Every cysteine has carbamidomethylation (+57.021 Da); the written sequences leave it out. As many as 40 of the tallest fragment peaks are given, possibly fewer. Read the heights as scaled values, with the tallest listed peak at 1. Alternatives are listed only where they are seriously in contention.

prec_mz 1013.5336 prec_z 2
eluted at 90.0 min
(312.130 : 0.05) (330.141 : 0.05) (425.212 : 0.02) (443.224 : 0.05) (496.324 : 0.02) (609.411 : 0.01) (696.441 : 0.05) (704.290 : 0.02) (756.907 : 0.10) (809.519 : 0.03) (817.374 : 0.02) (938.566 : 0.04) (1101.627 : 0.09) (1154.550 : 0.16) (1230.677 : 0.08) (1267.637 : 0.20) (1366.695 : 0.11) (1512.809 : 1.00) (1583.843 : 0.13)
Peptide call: (carb)-QTGLAPGQEYEISLHIVK
Certainty: good, 85%
Modified residues: carbamylation on the N-terminus
Explained intensity: 78%
From protein: Tenascin (TNC, P24821)
Interpreted peaks:
(312.130 : 0.05) [b3-H2O] (330.141 : 0.05) [b3] (425.212 : 0.02) [b4-H2O] (443.224 : 0.05) [b4] (496.324 : 0.02) [y4] (609.411 : 0.01) [y5] (696.441 : 0.05) [y6] (704.290 : 0.02) [internal PGQEYE] (756.907 : 0.10) [y13++] (809.519 : 0.03) [y7] (817.374 : 0.02) [unassigned] (938.566 : 0.04) [y8] (1101.627 : 0.09) [y9] (1154.550 : 0.16) [unassigned] (1230.677 : 0.08) [y10] (1267.637 : 0.20) [unassigned] (1366.695 : 0.11) [unassigned] (1512.809 : 1.00) [y13] (1583.843 : 0.13) [y14]

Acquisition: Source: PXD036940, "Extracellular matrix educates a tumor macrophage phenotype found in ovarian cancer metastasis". organism=Homo sapiens. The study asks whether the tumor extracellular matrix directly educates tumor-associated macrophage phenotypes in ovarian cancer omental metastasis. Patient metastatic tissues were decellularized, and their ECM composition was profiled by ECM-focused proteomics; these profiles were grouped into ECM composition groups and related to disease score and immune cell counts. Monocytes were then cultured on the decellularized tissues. Experimental condition: clinical group: ovarian cancer metastasis; extract: ECM enrichment, urea solubilization, trypsin digest. Peptides were generated by digestion with trypsin. Spectrometer: Q Exactive.